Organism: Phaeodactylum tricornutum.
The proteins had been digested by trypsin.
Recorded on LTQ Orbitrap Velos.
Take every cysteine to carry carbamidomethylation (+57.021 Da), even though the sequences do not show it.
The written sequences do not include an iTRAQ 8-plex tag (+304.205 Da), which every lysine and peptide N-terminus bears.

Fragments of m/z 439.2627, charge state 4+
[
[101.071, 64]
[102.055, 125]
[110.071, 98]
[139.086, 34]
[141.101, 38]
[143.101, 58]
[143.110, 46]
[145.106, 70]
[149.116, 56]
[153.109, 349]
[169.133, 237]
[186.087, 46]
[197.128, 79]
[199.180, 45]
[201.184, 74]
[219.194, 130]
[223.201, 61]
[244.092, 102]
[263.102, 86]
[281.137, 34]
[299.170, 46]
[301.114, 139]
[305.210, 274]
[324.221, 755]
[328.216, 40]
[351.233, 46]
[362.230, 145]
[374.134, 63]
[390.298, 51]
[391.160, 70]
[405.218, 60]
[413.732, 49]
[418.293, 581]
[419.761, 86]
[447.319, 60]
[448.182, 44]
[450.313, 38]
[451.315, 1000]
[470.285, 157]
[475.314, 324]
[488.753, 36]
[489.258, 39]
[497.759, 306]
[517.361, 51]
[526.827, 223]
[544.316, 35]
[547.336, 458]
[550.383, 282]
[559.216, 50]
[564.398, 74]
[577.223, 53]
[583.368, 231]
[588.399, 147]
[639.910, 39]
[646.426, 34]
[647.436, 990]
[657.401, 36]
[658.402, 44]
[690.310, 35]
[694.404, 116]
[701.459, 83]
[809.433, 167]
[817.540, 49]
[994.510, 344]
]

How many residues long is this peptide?
It contains 10 residues.

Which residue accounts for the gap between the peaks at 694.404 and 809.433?
The residue mass of aspartate (D) is 115.027, which matches the gap of 115.029.

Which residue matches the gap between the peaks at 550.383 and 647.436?
The observed gap, 97.053, agrees with the residue mass of proline (P), 97.053.

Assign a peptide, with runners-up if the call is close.
IEFDQGLPVK (99%)

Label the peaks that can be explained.
- imm(Q), 101.07
- imm(E), 102.06
- internal PV-CO, 169.13
- internal QG, 186.09
- internal PV, 197.13
- internal DQ, 244.09
- internal FD, 263.10
- internal QGL, 299.17
- internal DQG, 301.11
- tag ion, 305.21
- y3++, 324.22
- a1, 390.30
- internal FDQ, 391.16
- b1, 418.29
- internal FDQG, 448.18
- y1, 451.32
- b2, 547.34
- y2, 550.38
- y3, 647.44
- b3, 694.40
- b4, 809.43
- y5, 817.54
- b6, 994.51

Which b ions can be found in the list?
b1, b2, b3, b4 and b6.

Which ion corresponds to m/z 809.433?
The signal at m/z 809.433 corresponds to b4, namely the first 4 residues (IEFD), charge 1+.

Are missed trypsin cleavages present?
Count: 0.

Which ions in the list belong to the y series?
y1, y2, y3 and y5.